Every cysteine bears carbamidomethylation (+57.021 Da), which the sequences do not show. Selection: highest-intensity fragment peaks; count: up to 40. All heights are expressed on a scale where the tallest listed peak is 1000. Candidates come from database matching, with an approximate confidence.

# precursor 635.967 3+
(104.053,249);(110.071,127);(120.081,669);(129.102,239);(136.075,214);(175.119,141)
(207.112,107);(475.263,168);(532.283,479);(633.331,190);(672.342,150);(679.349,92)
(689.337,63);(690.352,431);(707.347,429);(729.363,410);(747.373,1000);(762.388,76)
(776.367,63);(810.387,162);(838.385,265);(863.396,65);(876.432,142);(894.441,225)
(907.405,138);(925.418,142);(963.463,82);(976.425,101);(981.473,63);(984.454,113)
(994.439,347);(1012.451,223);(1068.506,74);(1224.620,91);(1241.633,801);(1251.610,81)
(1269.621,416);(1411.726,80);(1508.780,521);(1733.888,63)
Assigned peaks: 747.373 y9+ | 120.081 imm F | 532.283 y6+ | 690.352 y8+ | 707.347 b6+ | 729.363 y9-H2O+ | 994.439 b9-H2O+ | 838.385 b7+ | 104.053 imm M | 894.441 y10+ | 1012.451 b9+ | 136.075 imm Y | 633.331 y7+ | 475.263 y5+ | 810.387 a7+ | 672.342 y8-H2O+ | 876.432 y10-H2O+ | 925.418 b8+ | 175.119 y1+ | 907.405 b8-H2O+ | 984.454 a9+ | 679.349 a6+ | 963.463 y11-H2O+ | 1068.506 y12+ | 863.396 y18-NH3++ | 981.473 y11+ | 689.337 b6-H2O+
Interpretation: YRQTSAMSSFGGTGGGSVR
Confidence in the match: 99%
Alternatives: none
Calculated monoisotopic mass: 1904.8799 Da; Share of listed intensity explained: 71%; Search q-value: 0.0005; Source protein: Keratin, type I cytoskeletal 19 (Krt19, P19001); Position in protein: 6-24; Observed mass: 1904.879 Da

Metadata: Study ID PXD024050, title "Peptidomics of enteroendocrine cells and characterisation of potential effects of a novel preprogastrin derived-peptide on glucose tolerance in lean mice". Organism of origin: Mus musculus. Undigested sample; no protease applied. The instrument in this experiment was Q Exactive.